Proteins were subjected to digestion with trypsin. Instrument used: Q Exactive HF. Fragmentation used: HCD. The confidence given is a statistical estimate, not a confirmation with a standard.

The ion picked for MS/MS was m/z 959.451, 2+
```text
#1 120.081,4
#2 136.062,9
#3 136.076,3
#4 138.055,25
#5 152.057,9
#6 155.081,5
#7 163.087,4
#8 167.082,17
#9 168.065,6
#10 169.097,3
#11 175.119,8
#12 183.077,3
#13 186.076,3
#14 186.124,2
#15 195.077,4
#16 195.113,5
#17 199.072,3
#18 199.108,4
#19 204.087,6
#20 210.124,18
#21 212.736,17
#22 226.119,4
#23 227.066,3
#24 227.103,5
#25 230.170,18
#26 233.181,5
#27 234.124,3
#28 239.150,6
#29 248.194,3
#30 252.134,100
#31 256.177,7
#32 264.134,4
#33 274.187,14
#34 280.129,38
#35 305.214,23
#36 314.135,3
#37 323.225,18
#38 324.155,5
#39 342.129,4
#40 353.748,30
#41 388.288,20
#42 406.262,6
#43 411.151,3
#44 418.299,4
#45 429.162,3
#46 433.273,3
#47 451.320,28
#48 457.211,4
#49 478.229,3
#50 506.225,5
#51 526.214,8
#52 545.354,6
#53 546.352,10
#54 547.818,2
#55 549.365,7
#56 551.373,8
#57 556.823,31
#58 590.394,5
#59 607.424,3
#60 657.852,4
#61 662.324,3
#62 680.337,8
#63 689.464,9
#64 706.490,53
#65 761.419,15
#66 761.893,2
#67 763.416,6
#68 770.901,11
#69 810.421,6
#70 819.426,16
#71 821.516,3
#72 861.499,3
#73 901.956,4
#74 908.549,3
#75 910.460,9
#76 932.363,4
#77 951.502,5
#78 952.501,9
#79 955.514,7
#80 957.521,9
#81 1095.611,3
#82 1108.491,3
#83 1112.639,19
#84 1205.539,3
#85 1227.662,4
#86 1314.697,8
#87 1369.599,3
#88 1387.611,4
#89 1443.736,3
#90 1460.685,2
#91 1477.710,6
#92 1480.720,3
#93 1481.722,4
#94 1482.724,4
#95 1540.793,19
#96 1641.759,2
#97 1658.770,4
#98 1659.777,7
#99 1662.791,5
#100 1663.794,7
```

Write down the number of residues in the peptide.
Number of residues: 14.

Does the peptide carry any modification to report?
Yes, this peptide has acetylation on the N-terminus, phosphorylation on S2 and a TMTpro tag on K14.

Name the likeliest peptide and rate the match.
(+42.01)-AS(+79.97)PPDTDGFSDVRK(+304.21)
P(correct): 99%

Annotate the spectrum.
  706.49 y3
  280.13 b3-H3PO4
  556.82 y7++
  451.32 y1
  305.21 cleaved tag
  1540.79 y11
  1112.64 y7
  819.43 y12++
  770.90 y11++
  910.46 precursor-H3PO4++
  689.46 y3-NH3
  526.21 int PPDTD
  810.42 y12-H2O++
  590.39 y2-NH3
  120.08 immonium F
  1227.66 y8
  1443.74 y10
  821.52 y4
  429.16 int PDTD
  183.08 b2-H3PO4
  1369.60 b13-H3PO4
  908.55 y5
  607.42 y2
  314.14 int PDT
  1095.61 y7-NH3
  547.82 y7-H2O++
  761.89 y11-H2O++

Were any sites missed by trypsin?
After R13; 1 in total.

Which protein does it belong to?
Insulin receptor substrate 1 (Irs1, P35569), residues 2 to 15.